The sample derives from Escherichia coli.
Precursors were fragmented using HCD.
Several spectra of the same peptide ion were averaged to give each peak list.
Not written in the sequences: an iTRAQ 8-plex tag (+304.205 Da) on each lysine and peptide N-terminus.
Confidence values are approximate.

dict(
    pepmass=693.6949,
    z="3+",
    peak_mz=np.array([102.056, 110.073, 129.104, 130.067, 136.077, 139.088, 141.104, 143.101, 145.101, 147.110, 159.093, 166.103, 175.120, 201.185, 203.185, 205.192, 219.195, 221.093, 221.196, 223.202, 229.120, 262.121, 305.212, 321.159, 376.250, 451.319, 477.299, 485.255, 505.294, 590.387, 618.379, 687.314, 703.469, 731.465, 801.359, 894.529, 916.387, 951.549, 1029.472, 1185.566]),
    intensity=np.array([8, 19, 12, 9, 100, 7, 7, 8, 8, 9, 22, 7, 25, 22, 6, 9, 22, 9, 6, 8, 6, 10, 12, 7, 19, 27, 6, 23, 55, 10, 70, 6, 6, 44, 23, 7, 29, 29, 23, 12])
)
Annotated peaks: 175.120 is y1 +R, 485.255 is y3 +FY, 687.314 is y5 +SD, 801.359 is y6 +N, 916.387 is y7 +D, 1029.472 is y8 +I, 1185.566 is y10 +GV, 376.250 is b1 +A, 505.294 is b2 +E, 618.379 is b3 +L, 731.465 is b4 +L, 894.529 is b5 +Y, 951.549 is b6 +G, 321.159 is y2-NH3, 477.299 is a2, 590.387 is a3, 703.469 is a4, 221.093 is internal YG, 229.120 is internal ID, 102.056 is immonium E, 136.077 is immonium Y, 305.212 is cleaved tag
Potential peptides:
1. AELLYGVIDNSDFYR (99%)
Elemental formula: C88[13C]7H143N22[15N]O29; Backbone bonds with an ion: 12 of 14; Protein: Phosphoserine aminotransferase (serC, P23721); Position in protein: 273-287; Protein's organism: Escherichia coli; Stretches of unproven order: S11-D12, F13-Y14